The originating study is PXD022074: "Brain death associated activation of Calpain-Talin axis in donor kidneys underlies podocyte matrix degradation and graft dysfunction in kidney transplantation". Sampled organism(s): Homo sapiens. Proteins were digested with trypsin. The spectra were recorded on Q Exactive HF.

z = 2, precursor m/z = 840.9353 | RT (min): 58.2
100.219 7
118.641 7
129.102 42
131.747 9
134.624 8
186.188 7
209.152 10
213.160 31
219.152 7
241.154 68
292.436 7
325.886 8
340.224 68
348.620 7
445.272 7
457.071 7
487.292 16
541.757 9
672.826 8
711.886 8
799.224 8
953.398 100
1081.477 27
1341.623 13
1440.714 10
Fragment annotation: 953.398 -> y(7), 1440.714 -> y(11), 241.154 -> b(2), 340.224 -> b(3), 487.292 -> b(4), 213.160 -> a(2)
Leading candidate: (ac)-VVVFIKPTC(cam)PYC(cam)R
Conf.: about even, 40%
Runners-up: other - about even, 60%
Observed mass: 1679.856 Da